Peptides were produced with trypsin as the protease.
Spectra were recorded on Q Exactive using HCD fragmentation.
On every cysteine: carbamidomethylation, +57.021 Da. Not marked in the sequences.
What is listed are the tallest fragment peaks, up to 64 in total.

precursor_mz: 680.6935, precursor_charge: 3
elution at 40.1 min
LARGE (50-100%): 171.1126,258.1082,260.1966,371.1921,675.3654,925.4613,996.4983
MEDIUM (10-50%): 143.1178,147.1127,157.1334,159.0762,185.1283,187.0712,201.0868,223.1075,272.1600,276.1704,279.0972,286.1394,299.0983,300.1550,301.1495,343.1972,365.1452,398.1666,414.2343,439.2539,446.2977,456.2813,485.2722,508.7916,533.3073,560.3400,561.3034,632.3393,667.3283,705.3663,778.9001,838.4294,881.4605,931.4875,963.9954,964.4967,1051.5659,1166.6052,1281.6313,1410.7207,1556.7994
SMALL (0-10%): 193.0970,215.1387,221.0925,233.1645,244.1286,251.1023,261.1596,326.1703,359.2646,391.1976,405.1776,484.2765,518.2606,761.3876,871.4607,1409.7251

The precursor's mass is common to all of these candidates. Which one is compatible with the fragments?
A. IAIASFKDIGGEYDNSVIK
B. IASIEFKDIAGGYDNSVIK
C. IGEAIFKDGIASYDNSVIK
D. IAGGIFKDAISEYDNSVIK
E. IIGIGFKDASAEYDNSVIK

The peptide is IGEAIFKDGIASYDNSVIK (C). b and y ions matched to peaks: 11 for A, 10 for B, 21 for C, 10 for D and 8 for E.

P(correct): 0.99
Interpreted peaks:
internal-GEA: 258.11
b2+: 171.11
y9+: 996.50
y8+: 925.46
b4+: 371.19
y6+: 675.37
y2+: 260.20
y12+: 1281.63
y5+: 560.34
y7+: 838.43
internal-FK: 276.17
y1+: 147.11
internal-GE: 187.07
b3+: 300.16
internal-SY-CO: 223.11
internal-EA: 201.09
b9+: 931.49
y11+: 1166.61
a4+: 343.20
y18++ 13C: 964.50
a2+: 143.12
internal-AI-CO: 157.13
y13++: 705.37
y14++: 778.90
y18++: 964.00
internal-AI: 185.13
internal-AS: 159.08
internal-KDGI: 414.23
internal-KDG: 301.15
y4+: 446.30
internal-DGI: 286.14
a3+: 272.16
y13+ 13C: 1410.72
a5+: 456.28
internal-YD: 279.10
y14+: 1556.80
y13+: 1409.73
internal-SY: 251.10
b5+: 484.28
y3+: 359.26
internal-FKD: 391.20
internal-KD: 244.13
internal-IF-CO: 233.16
internal-IF: 261.16
y4-NH3++: 215.14